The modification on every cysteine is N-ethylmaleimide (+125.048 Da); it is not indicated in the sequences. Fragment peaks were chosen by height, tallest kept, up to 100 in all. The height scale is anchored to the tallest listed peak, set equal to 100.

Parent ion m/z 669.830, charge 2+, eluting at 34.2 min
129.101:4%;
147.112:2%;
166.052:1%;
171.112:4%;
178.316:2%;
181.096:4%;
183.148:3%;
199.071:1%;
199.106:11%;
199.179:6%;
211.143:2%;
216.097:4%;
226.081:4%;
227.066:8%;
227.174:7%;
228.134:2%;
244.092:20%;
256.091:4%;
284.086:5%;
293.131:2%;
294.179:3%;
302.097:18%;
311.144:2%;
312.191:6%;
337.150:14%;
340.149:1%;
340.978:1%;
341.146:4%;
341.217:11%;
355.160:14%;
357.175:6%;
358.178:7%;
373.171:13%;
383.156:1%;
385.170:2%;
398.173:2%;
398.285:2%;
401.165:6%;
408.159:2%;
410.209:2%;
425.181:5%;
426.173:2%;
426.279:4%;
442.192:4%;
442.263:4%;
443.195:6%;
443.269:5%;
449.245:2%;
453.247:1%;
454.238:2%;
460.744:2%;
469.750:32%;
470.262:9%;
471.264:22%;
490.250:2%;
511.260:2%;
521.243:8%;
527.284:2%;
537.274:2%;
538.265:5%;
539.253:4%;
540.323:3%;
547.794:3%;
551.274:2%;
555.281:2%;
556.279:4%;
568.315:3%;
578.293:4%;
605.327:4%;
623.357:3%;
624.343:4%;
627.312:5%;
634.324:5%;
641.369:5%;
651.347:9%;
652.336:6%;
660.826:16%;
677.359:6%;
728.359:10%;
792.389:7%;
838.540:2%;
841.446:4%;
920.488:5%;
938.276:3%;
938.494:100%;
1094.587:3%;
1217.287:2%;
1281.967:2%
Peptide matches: {"EDGVPLTHEVDK": "99%"}
Chemical formula: C57H91N15O22; Explained intensity: 46%; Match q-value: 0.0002; Neutral mass: 1337.645 Da
Explained peaks:
y1-H2O 129.101
y1 147.112
b2-H2O 227.066
b3-H2O 284.086
internal-PLT-H2O 294.179
b3 302.097
internal-PLT 312.191
a4 373.171
b4-H2O 383.156
b4 401.165
y8-H2O^2+ 460.744
y8^2+ 469.750
y4 490.250
y10^2+ 547.794
internal-PLTHE 578.293
y5 627.312
precursor-H2O^2+ 660.826
internal-PLTHEV 677.359
y6 728.359
y7 841.446
y8-H2O 920.488
y8 938.494
y10 1094.587

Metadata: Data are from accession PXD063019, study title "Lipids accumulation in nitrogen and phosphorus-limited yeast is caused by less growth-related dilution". Species in the dataset: Yarrowia lipolytica and Rhodotorula toruloides. Conditions of this sample: strain: IFO0880; material: cells; method: label-free data-dependent acquisition, Orbitrap Fusion Lumos. Enzyme used for proteolysis: trypsin. Fragmented by HCD.